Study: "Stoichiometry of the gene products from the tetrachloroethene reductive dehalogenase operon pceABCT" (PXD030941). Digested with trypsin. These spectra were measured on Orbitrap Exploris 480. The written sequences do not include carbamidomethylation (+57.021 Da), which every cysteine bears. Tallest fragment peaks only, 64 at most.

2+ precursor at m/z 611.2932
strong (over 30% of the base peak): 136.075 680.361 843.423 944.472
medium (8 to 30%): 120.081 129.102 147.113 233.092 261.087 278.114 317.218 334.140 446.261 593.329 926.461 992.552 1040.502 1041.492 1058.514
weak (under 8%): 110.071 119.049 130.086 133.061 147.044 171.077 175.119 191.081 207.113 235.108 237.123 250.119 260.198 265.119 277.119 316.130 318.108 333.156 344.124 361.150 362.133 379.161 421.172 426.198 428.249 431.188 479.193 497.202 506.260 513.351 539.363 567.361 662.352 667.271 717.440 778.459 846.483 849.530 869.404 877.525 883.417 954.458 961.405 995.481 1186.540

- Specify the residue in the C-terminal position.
  K = lysine.

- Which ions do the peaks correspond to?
  147.113,y1
260.198,y2
317.218,y3
446.261,y4
593.329,y5
680.361,y6
843.423,y7
944.472,y8
1058.514,y9
278.114,b2
379.161,b3
129.102,y1-H2O
130.086,y1-NH3
428.249,y4-H2O
662.352,y6-H2O
926.461,y8-H2O
1040.502,y9-H2O
1041.492,y9-NH3
261.087,b2-NH3
361.150,b3-H2O
362.133,b3-NH3
250.119,a2
207.113,int(SF-CO)
235.108,int(SF)
237.123,int(TY-CO)
265.119,int(TY)
277.119,int(FE)
316.130,int(FEG-H2O)
334.140,int(FEG)
421.172,int(SFEG)
120.081,F immonium
136.075,Y immonium

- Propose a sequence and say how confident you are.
  YNTYSFEGLK
Est. probability: 99%
Close rivals: n/a

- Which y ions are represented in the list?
  y1, y2, y3, y4, y5, y6, y7, y8 and y9.

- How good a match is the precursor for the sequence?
  Taking 611.2930 as the calculated m/z, the error equals +0.4 ppm.

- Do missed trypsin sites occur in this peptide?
  None.